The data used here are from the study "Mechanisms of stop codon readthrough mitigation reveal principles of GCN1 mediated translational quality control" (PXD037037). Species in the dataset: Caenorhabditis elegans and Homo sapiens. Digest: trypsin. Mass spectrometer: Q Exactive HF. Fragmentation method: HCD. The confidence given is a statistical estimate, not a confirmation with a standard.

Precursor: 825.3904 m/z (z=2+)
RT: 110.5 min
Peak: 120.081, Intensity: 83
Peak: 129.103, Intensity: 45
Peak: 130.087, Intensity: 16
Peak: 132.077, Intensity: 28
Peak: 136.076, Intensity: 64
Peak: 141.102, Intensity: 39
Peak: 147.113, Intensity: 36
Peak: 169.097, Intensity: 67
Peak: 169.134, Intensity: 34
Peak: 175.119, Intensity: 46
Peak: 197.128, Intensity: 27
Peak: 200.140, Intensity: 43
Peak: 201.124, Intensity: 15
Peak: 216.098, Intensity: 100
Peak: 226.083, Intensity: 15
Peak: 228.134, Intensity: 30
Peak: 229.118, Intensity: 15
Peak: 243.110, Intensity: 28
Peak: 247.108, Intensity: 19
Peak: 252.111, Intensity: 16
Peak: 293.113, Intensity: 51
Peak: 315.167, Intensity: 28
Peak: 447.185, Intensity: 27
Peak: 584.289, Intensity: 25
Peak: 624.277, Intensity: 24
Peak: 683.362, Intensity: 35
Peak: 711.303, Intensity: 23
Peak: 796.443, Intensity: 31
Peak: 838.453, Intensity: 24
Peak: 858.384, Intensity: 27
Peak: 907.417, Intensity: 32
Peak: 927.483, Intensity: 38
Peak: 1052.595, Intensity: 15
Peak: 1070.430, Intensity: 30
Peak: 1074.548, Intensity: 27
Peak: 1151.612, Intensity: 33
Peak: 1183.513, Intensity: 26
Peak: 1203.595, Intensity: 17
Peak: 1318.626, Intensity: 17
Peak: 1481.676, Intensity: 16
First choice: PAYDEFMIVANSHR
Conf.: 0.99
Modified residues: none
Calculated mass: 1648.7668 Da
Intensity explained: 41%
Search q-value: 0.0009
Neutral mass: 1648.766 Da
Peak annotations: 120.081 -> imm(F), 136.076 -> imm(Y), 141.102 -> a(2), 169.097 -> b(2), 175.119 -> y(1), 447.185 -> b(4), 584.289 -> y(5), 683.362 -> y(6), 796.443 -> y(7), 927.483 -> y(8), 1074.548 -> y(9), 1203.595 -> y(10), 1318.626 -> y(11), 1481.676 -> y(12)